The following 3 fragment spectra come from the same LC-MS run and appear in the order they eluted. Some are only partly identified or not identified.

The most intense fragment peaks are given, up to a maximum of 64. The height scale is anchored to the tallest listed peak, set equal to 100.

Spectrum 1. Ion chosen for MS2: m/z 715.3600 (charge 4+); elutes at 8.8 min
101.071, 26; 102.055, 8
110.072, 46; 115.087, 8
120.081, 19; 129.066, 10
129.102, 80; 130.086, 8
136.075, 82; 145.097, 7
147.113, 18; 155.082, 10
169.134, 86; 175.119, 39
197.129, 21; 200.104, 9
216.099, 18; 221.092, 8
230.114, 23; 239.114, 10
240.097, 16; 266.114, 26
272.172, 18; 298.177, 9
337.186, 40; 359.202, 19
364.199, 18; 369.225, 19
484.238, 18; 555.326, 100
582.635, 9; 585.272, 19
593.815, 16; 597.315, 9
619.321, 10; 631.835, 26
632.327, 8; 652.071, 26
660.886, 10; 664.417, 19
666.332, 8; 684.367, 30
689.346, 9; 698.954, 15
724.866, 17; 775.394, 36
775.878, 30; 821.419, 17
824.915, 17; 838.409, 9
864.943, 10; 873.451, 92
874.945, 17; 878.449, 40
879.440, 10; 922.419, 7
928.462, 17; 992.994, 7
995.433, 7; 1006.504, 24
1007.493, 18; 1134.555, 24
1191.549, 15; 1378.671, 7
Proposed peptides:
1. QGPVSQSATQQPVTADKQQGHEPVSPR as its M+1 isotope: high, 85%
Modified residues: none
Elemental formula: C119H193N39O43
Observed mass: 2857.411 Da (M+1 peak)
Residues the ladder does not order: Q1-Q11, P23-V24
Annotated peaks: 101.071 a1, 102.055 E immonium, 110.072 H immonium, 155.082 internal GP, 169.134 internal PV-CO, 175.119 y1, 197.129 internal PV, 216.099 internal SQ, 230.114 internal TQ, 266.114 b3-NH3, 272.172 y2, 298.177 internal PVT, 359.202 y3, 364.199 b4-H2O, 484.238 internal PVTAD, 555.326 y5, 582.635 y16+++, 631.835 y11++, 684.367 y6, 689.346 y12++, 724.866 y13++, 775.394 y14++, 821.419 y7, 824.915 y15++, 838.409 b9-H2O, 864.943 y16-NH3++, 873.451 y16++, 878.449 y8, 992.994 y18-NH3++, 1006.504 y9, 1134.555 y10

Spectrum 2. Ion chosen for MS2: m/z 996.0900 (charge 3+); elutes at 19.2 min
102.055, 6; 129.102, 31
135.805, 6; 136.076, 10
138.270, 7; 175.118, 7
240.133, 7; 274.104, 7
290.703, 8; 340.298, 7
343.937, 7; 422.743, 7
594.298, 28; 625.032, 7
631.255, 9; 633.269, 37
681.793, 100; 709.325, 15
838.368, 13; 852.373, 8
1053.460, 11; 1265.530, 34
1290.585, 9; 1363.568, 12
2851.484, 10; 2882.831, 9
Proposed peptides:
1. NKGTSDSSSGNVSEGESPPDSQEDSFQGR as its M+1 isotope: low, 55%
2. N(+0.98)KGTSDSSSGNVSEGESPPDSQEDSFQGR: very low, 25%
3. NKGTSDSSSGN(+0.98)VSEGESPPDSQEDSFQGR: very low, 10%
Observed mass: 2985.248 Da (M+1 peak)
Annotated peaks, assuming the first: 102.055 E immonium, 175.118 y1, 274.104 internal SEG, 594.298 y5, 633.269 y11++, 681.793 y12++, 709.325 y6, 838.368 y7, 1053.460 y9, 1265.530 y11, 1363.568 y27-NH3++

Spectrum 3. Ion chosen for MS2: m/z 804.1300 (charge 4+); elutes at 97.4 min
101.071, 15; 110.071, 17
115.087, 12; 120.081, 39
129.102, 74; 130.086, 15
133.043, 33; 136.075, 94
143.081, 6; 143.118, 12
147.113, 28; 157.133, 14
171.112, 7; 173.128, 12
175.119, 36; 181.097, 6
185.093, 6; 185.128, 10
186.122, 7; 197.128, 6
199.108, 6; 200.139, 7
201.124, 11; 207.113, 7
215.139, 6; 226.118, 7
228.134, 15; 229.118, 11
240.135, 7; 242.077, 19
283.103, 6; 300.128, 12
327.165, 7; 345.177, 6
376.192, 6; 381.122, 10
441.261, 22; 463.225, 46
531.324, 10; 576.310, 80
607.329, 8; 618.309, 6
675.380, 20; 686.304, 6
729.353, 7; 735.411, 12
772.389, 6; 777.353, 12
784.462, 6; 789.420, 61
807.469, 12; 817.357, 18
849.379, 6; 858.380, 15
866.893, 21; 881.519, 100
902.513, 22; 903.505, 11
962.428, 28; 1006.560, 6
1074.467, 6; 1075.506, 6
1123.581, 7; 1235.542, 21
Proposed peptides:
1. KKPSTDEQTSSAEEDVPTC(+57.02)GYLNVLSNSR as its M+1 isotope: high, 90%
Modified residues: carbamidomethylation on C19
Elemental formula: C132H214N38O53S
Observed mass: 3212.491 Da (M+1 peak)
Residues the ladder does not order: P3-D15, P17-G20, N27-S28
Annotated peaks: 101.071 Q immonium, 129.102 b2++, 133.043 C(cam) immonium, 136.075 Y immonium, 171.112 internal PT-CO, 173.128 internal LS-CO, 175.119 y1, 181.097 internal PT-H2O, 185.093 internal PS, 197.128 internal VP, 199.108 internal PT, 200.139 internal LN-CO, 201.124 internal LS, 228.134 internal LN, 376.192 y3, 381.122 internal C(+57.02)GY, 463.225 y4, 576.310 y5, 675.380 y6, 772.389 y7-NH3, 789.420 y7, 817.357 b15++, 858.380 b16-NH3++, 866.893 b16++, 902.513 y8, 1074.467 b20++

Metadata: This sample is of Homo sapiens origin. Sample conditions: strain: primary human umbilical vein endothelial cells (HUVEC); material: cells; extract: nuclear protein fraction; treatment: untreated control; method: Q Exactive, data-dependent label-free. The enzyme used for digestion was trypsin. Spectra were acquired by HCD fragmentation.